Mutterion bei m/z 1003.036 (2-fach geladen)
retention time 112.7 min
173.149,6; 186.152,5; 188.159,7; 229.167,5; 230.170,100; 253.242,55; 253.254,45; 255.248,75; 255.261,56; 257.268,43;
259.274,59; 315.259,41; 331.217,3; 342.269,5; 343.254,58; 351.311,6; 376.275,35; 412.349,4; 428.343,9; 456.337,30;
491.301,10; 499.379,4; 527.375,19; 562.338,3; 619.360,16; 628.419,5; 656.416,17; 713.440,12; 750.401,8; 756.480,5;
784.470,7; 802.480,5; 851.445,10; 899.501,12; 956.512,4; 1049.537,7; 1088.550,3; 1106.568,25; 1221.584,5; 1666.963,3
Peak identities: 230.17 intact tag, 315.26 a1, 343.25 b1, 376.28 y1, 428.34 a2, 456.34 b2, 491.30 y2, 499.38 a3, 527.38 b3, 562.34 y3, 619.36 y4, 628.42 a4, 656.42 b4, 713.44 b5, 750.40 y5, 756.48 a6, 784.47 b6, 851.45 y6, 899.50 b7, 1049.54 y8, 1088.55 y9-H2O, 1106.57 y9, 1221.58 y10
Sequence: [TMT6plex]-IIAEGAN[Deamidated]GPTTMGADK[TMT6plex]
Confidence in the match: secure
Also possible: none found
Mods: a TMT 6/10/11-plex tag on the N-terminus, deamidation on N7 and a TMT 6/10/11-plex tag on K16
Chemical formula: C80[13C]8H147N19[15N]2O29S
Matched intensity: 53%
Bonds covered: 14 of 15
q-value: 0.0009
Protein match: glutamate dehydrogenase [NAD(P)(+)] (MGAL_10B037537, A0A8B6DR79)
Residues: 384-399

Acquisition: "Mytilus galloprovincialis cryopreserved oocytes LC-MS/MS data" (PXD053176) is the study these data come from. The material is from Mytilus galloprovincialis. The sample: material: oocytes; multiplexed conditions: seawater control, DMSO 1.5 M, ethylene glycol 1.5 M, each cryoprotectant with flash freezing or monitored slow freezing; fraction: 3. Enzyme used for proteolysis: trypsin. Measured on LTQ Orbitrap Elite.